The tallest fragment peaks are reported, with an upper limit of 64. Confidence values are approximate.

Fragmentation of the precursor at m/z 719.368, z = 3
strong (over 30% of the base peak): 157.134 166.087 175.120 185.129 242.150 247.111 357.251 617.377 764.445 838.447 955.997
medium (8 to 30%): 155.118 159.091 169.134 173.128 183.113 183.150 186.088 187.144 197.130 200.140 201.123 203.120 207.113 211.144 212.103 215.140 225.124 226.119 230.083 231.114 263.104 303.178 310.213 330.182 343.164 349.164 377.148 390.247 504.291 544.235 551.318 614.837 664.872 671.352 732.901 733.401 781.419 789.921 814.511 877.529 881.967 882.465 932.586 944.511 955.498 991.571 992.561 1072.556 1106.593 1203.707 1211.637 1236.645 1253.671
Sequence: VM[+15.9949]FSPNHVGAPWLEMIRR
Confidence: fairly high, 90%
Share of listed intensity explained: 29% | Cleavages seen: 7 of 17 | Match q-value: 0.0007 | Source protein: Plastocyanin-like domain-containing protein (NITMOv2_3660, A0A0K2GHG0) | Position in protein: 686-703 | Species: Nitrospira moscoviensis | Measured neutral mass: 2155.082 Da
Explained peaks: 175.12 [y1] | 247.11 [b2] | 838.45 [y14^2] | 956.00 [y16^2 M+1] | 183.11 [b2-CH4SO] | 614.84 [y10^2] | 955.50 [y16^2] | 882.47 [y15^2 M+1] | 226.12 [internal-GAP] | 881.97 [y15^2] | 733.40 [y12^2 M+1] | 349.16 [internal-PNH] | 732.90 [y12^2] | 1211.64 [y10-NH3] | 789.92 [y13^2] | 330.18 [b3-CH4SO] | 159.09 [immonium W]

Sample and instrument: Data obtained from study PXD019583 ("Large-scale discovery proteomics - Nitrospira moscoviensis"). The analysed material came from Nitrospira moscoviensis. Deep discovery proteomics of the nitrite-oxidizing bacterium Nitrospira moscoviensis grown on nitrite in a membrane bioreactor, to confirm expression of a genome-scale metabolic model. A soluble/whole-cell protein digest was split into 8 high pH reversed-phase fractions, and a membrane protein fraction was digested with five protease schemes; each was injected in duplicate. Sample details: strain: M-1; genome: NZ_CP011801.1; material: cells; medium: NOB mineral salts medium with nitrite; setting: membrane bioreactor, steady state; extract: membrane protein fraction (DDM solubilised). Proteolytic enzyme: trypsin. The instrument in this experiment was Q Exactive.